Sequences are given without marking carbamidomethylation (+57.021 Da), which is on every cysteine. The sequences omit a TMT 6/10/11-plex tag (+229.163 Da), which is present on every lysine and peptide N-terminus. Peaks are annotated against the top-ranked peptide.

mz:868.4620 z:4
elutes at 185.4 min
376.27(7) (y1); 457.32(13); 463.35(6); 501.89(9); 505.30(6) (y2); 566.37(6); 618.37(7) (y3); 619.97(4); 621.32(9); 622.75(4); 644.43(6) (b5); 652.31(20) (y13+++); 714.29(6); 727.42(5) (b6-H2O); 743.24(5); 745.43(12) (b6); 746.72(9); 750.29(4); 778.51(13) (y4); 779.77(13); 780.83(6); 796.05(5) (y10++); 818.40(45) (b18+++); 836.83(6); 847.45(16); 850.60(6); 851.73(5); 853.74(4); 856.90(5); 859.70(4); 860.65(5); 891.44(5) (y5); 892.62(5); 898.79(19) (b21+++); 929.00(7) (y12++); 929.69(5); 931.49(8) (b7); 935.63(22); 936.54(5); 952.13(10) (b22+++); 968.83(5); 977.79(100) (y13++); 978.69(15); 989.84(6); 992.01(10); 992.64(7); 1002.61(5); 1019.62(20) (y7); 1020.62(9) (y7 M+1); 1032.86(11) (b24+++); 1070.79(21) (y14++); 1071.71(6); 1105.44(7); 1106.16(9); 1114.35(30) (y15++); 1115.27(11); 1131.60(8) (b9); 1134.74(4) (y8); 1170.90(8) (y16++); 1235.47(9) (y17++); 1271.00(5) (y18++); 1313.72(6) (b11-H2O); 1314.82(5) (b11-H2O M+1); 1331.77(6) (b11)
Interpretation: SGAQATWAELSWPHEKVDGALCLEK (confidence 99%)
PTMs: only the fixed ones | Calculated mass: 3469.8273 Da | Explained intensity: 61% | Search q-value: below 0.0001 | From protein: Hemopexin (Hpx, P20059) | Neutral mass: 3469.819 Da | Residues the ladder does not order: S1-A5, H14-E15, K16-V17, G19-A20

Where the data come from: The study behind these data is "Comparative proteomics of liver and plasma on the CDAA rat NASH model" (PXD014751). The sample comes from Rattus norvegicus. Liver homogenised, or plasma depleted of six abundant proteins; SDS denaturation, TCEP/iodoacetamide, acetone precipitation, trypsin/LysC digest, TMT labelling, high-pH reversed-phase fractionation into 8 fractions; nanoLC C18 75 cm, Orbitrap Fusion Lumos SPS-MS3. Sample conditions: strain: Han Wistar (RjHan:WI); time: 12 weeks on diet; diet: CDAA and CSAA animals mixed in one TMT plex. Cleaved with trypsin. Instrument: Orbitrap Fusion Lumos, CID. Fragment tolerance: 0.5 m/z.